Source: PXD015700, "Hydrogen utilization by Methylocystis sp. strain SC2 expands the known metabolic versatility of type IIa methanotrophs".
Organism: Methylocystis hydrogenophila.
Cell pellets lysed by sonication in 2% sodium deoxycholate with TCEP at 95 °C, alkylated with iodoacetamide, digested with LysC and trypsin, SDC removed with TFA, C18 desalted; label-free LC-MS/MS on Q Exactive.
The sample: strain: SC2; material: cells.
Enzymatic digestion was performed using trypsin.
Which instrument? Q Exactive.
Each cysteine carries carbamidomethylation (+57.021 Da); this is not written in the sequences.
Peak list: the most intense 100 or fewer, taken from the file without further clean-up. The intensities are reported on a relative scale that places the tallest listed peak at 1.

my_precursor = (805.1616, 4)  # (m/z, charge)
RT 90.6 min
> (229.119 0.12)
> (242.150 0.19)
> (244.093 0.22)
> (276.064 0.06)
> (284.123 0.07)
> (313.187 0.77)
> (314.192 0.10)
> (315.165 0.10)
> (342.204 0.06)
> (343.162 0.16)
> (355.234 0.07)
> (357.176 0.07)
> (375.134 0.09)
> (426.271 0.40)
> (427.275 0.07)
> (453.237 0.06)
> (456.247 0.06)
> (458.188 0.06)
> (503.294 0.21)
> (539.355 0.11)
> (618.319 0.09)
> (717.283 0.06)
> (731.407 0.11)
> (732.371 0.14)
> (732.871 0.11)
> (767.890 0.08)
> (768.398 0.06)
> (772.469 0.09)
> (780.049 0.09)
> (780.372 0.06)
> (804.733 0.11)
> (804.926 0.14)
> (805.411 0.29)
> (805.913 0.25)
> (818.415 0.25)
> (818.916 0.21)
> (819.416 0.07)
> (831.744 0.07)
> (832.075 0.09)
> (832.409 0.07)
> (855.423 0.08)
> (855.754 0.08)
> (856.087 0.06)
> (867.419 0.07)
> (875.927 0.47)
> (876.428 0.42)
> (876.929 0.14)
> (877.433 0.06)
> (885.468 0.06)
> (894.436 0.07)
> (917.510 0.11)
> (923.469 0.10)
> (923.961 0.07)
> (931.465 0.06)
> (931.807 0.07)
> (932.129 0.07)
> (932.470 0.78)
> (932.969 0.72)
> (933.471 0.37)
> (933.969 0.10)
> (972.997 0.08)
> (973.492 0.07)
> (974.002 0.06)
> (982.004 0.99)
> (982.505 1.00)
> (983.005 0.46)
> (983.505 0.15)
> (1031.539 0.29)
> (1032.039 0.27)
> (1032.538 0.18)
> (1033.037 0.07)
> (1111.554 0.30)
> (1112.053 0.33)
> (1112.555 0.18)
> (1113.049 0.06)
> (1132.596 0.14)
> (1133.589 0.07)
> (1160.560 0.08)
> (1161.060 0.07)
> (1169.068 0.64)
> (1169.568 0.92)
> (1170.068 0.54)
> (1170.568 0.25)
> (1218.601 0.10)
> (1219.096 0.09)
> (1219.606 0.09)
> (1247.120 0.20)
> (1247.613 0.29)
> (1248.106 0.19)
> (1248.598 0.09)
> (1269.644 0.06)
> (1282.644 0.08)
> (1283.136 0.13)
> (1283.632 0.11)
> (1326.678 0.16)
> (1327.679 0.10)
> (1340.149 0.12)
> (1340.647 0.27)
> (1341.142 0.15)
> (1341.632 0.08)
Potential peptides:
- ALQLIDAGVDCVVIDTAHGHSQSVIDQVTR (prob. 0.99)
Elemental formula: C136H225N41O47S
Monoisotopic mass: 3216.6197 Da
Precursor error: -0.8 ppm
Explained intensity: 90%
Bond coverage: 22 of 29
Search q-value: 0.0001
Stretches of unproven order: A1-Q3, S21-Q22, S23-V24, Q27-R30
Fragment annotation:
internal ID: 229.119
internal LQ: 242.150
internal DQ: 244.093
internal DC: 276.064
b(3): 313.187
b(3) 13C: 314.192
internal QSV: 315.165
internal LID: 342.204
internal DQV: 343.162
internal LQL: 355.234
internal IDQ: 357.176
internal VDC: 375.134
b(4): 426.271
b(4) 13C: 427.275
internal VIDQ: 456.247
y(4): 503.294
b(5): 539.355
y(5): 618.319
y(6): 731.407
y(13)^2+: 732.371
y(13)^2+ 13C: 732.871
y(14)^2+: 767.890
y(14)^2+ 13C: 768.398
y(15)^2+: 818.415
y(15)^2+ 13C: 818.916
y(15)^2+ 13C2: 819.416
y(23)^3+: 831.744
y(23)^3+ 13C: 832.075
y(23)^3+ 13C2: 832.409
y(24)^3+: 855.423
y(24)^3+ 13C: 855.754
y(24)^3+ 13C2: 856.087
y(16)-NH3^2+: 867.419
y(16)^2+: 875.927
y(16)^2+ 13C: 876.428
y(16)^2+ 13C2: 876.929
y(16)^2+ 13C3: 877.433
y(8): 917.510
y(17)-H2O^2+: 923.469
y(26)^3+: 931.465
y(26)^3+ 13C: 931.807
y(17)^2+: 932.470
y(17)^2+ 13C: 932.969
y(17)^2+ 13C2: 933.471
y(17)^2+ 13C3: 933.969
y(18)-H2O^2+: 972.997
y(18)-H2O^2+ 13C: 973.492
y(18)-H2O^2+ 13C2: 974.002
y(18)^2+: 982.004
y(18)^2+ 13C: 982.505
y(18)^2+ 13C2: 983.005
y(18)^2+ 13C3: 983.505
y(19)^2+: 1031.539
y(19)^2+ 13C: 1032.039
y(19)^2+ 13C2: 1032.538
y(19)^2+ 13C3: 1033.037
y(20)^2+: 1111.554
y(20)^2+ 13C: 1112.053
y(20)^2+ 13C2: 1112.555
y(20)^2+ 13C3: 1113.049
y(10): 1132.596
y(21)-NH3^2+: 1160.560
y(21)-NH3^2+ 13C: 1161.060
y(21)^2+: 1169.068
y(21)^2+ 13C: 1169.568
y(21)^2+ 13C2: 1170.068
y(21)^2+ 13C3: 1170.568
y(22)^2+: 1218.601
y(22)^2+ 13C: 1219.096
y(22)^2+ 13C2: 1219.606
y(23)^2+: 1247.120
y(23)^2+ 13C: 1247.613
y(23)^2+ 13C2: 1248.106
y(23)^2+ 13C3: 1248.598
y(11): 1269.644
y(12): 1326.678
y(12) 13C: 1327.679
y(25)^2+: 1340.149
y(25)^2+ 13C: 1340.647
y(25)^2+ 13C2: 1341.142
y(25)^2+ 13C3: 1341.632